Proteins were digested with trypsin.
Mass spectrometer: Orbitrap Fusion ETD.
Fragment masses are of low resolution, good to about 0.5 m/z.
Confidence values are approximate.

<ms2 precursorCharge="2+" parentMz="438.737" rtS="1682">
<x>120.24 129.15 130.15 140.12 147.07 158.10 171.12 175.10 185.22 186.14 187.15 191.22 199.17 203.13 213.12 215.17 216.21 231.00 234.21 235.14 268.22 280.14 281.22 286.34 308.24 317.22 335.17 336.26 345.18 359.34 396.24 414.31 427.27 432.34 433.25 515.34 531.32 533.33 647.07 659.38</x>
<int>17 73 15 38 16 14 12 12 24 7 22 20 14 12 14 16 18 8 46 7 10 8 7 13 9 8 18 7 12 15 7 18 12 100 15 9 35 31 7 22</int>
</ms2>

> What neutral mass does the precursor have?
It is 875.459 Da, since (m/z − 1.00728) × 2 gives that value.

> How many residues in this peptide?
8 residues in total.

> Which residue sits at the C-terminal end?
Lysine (K).

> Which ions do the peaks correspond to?
- 129.15: y1-H2O
- 147.07: y1
- 203.13: a2
- 213.12: b2-H2O
- 216.21: y2-H2O
- 231.00: b2
- 234.21: y2
- 317.22: y3-H2O
- 335.17: y3
- 414.31: y4-H2O
- 427.27: b4-H2O
- 432.34: y4
- 433.25: y4 isotope
- 515.34: y5-H2O
- 533.33: y5

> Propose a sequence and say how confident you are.
1) ETLTPTSK | 99%

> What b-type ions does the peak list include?
b2.

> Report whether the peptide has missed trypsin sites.
No.